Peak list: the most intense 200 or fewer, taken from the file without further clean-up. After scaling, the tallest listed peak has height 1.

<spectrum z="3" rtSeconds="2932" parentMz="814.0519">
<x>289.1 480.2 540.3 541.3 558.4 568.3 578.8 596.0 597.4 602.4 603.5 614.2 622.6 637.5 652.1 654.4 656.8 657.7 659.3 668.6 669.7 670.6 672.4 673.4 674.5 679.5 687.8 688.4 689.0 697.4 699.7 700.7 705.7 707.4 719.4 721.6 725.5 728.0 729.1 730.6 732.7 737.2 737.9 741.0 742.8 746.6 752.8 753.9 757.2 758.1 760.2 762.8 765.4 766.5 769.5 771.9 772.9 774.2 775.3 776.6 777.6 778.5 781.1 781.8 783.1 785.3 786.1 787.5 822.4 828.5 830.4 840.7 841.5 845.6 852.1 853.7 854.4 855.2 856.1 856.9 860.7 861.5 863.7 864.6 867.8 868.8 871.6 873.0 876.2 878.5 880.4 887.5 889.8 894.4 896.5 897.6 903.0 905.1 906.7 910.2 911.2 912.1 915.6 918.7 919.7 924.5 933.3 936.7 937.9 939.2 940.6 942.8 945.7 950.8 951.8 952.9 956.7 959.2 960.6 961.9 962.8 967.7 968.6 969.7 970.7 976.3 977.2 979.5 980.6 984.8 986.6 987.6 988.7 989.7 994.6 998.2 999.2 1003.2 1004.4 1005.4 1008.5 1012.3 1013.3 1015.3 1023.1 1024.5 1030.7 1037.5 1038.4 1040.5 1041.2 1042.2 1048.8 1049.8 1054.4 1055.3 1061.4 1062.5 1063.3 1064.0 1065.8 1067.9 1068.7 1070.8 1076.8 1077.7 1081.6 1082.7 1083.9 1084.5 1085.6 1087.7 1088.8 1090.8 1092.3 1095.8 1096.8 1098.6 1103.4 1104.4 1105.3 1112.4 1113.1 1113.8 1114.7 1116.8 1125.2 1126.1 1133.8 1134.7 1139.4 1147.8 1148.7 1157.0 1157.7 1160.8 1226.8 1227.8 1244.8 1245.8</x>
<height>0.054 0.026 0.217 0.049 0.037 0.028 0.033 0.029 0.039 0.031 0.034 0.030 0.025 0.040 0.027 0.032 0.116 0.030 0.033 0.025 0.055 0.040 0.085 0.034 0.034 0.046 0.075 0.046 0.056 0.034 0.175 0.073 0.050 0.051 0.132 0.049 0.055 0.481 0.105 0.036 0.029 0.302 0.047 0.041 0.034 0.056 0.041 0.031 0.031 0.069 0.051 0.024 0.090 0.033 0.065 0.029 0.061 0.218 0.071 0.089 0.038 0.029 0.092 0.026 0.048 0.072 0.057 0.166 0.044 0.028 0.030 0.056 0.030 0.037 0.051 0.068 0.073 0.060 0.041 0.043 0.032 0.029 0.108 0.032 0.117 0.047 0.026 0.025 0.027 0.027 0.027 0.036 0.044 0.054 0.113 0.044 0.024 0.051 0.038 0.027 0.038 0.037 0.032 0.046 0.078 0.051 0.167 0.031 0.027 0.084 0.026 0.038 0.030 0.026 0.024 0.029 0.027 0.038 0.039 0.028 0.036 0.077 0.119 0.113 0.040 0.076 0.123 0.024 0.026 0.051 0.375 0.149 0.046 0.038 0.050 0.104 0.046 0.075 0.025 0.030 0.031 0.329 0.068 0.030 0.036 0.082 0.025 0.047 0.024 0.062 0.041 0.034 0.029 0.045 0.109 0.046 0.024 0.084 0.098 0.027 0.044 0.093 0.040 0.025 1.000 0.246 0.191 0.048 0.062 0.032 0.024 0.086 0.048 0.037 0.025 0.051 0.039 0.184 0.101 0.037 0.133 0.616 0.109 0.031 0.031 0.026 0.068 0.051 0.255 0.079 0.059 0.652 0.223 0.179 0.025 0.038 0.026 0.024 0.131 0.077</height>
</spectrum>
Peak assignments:
707.4  y7
968.6  y9
728.0  y13(2+)
863.7  y15(2+)
656.8  y17(3+)
986.6  b8
1087.7  b9
737.2  b12(2+)
867.8  b14(2+)
933.3  b15(2+)
1012.3  b17(2+)
1076.8  b18(2+)
1112.4  b19(2+)
1147.8  b20(2+)
776.6  y14-H2O(2+)
987.6  b8 13C
1088.8  b9 13C
Best candidate: TLEEIERDTNRDNFMSAEAAK
Conf.: almost certain
Other possibilities: -
Theoretical neutral mass: 2439.1336 Da
Precursor mass error: +0.1 ppm
Matched intensity: 32%
Cleavages seen: 11 of 20
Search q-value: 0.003
Neutral mass: 2439.134 Da
Order not fixed by the main ion series: T1-E4, I5-E6, R7-D8, N10-D12, N13-F14, S16-A17

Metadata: Digest: trypsin. MS2 resolution: low (0.5 m/z tolerance).